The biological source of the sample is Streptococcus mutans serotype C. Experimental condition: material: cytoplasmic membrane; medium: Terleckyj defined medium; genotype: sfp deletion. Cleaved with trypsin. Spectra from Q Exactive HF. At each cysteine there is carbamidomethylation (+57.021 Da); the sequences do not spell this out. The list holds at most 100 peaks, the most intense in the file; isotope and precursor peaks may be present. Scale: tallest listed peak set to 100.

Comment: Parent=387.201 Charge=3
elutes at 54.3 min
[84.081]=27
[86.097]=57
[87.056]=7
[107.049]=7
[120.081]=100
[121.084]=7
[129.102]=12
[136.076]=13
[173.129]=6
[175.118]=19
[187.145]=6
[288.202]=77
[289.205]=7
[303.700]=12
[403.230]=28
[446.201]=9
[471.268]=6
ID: NYKGFFDIR (90%)
Modified residues: none
Theoretical neutral mass: 1158.5822 Da
Share of listed intensity explained: 88%
Measured neutral mass: 1158.581 Da
Stretches of unproven order: N1-F6
Identified fragments: immonium K-NH3 84.081; immonium L/I 86.097; a1 87.056; immonium F 120.081; immonium F isotope 121.084; immonium Y 136.076; y1 175.118; y2 288.202; y2 isotope 289.205; y3 403.230; b4-NH3 446.201